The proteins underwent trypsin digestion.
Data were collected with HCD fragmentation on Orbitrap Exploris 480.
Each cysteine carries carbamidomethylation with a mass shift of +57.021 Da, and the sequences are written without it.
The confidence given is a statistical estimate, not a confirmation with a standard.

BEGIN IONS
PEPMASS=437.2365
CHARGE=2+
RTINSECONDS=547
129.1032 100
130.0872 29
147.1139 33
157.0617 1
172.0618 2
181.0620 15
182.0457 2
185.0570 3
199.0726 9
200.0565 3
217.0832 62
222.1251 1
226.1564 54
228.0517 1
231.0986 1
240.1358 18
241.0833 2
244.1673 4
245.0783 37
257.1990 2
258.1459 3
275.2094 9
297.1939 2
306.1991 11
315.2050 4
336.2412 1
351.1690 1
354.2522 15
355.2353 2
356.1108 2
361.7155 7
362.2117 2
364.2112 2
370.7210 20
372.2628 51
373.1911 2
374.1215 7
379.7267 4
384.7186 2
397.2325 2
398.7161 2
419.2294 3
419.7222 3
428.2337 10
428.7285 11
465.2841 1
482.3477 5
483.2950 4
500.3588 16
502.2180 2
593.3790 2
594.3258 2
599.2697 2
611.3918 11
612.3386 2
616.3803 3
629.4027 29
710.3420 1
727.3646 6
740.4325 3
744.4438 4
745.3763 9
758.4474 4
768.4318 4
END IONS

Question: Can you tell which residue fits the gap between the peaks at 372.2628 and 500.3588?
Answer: Gap 128.0960: lysine (K), residue mass 128.0950.

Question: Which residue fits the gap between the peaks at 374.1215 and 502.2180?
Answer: Gap: 128.0965 | Match: lysine (K) | Residue mass: 128.0950

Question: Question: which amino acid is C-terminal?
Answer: Lysine, K.

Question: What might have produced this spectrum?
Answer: DEEKPKK - 99%

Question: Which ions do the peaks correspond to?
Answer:
y(1)-H2O 129.1032
y(1)-NH3 130.0872
y(1) 147.1139
a(2) 217.0832
KP internal 226.1564
EK-H2O internal 240.1358
b(2) 245.0783
y(2)-H2O 257.1990
EK internal 258.1459
y(2) 275.2094
y(5)-H2O++ 306.1991
y(5)++ 315.2050
y(3)-H2O 354.2522
y(3)-NH3 355.2353
b(3)-H2O 356.1108
y(6)-H2O++ 370.7210
y(3) 372.2628
b(3) 374.1215
y(6)++ 379.7267
prec-H2O++ 428.2337
prec-NH3++ 428.7285
y(4)-H2O 482.3477
EKPK internal 483.2950
y(4) 500.3588
b(4) 502.2180
b(5) 599.2697
y(5)-H2O 611.3918
y(5) 629.4027
b(6)-NH3 710.3420
b(6) 727.3646
y(6)-H2O 740.4325
y(6) 758.4474

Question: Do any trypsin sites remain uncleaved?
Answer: Uncut after K6; total 1.

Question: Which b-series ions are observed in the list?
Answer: b2, b3, b4, b5 and b6.